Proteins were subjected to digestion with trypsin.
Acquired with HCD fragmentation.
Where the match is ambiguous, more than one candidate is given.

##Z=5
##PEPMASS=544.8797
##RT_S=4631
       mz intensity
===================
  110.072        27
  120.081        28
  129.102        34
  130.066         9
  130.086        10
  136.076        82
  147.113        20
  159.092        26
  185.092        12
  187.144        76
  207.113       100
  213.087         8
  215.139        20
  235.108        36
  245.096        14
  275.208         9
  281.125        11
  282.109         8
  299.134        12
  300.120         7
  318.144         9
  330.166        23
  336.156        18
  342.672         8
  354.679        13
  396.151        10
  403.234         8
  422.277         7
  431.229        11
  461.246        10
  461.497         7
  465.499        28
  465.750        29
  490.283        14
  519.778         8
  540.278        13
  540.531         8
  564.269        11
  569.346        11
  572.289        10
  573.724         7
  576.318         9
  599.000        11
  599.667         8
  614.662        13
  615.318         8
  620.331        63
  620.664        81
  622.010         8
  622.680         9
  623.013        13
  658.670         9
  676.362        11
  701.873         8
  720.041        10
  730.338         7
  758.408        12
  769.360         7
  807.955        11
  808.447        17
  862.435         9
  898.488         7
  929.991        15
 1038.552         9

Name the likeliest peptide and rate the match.
AYTIDPSNPM(+15.99)VLNHLANHFFFKK
Probability correct: 0.99

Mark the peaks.
207.113  a2
136.076  immonium Y
620.664  y15+++ 13C
187.144  TI-CO internal
620.331  y15+++
235.108  b2
129.102  y1-H2O
120.081  immonium F
110.072  immonium H
330.166  TID internal
215.139  TI internal
147.113  y1
336.156  b3
929.991  y15++
245.096  PM(+15.99) internal
299.134  PSN internal
185.092  PS internal
758.408  y12++
564.269  b5
281.125  PSN-H2O internal
569.346  y4
807.955  y13++
431.229  b4-H2O
130.086  y1-NH3
576.318  y9++
318.144  b3-H2O
275.208  y2
1038.552  y8
282.109  DPS-H2O internal
213.087  DP internal
519.778  y8++
701.873  y11++
730.338  b7-H2O
300.120  DPS internal
422.277  y3

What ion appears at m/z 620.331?
Assignment for m/z 620.331: y15+++, i.e. the last 15 residues (PMVLNHLANHFFFKK), charge 3+.

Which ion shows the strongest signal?
The peak at m/z 207.113 is assigned to a2, which represents the first 2 residues (AY), charge 1+, minus CO.

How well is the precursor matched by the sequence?
Error +1.5 ppm vs. calculated m/z 544.8789.

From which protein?
RNA polymerase-associated protein CTR9 homolog (CTR9, Q6PD62), residues 261 to 283.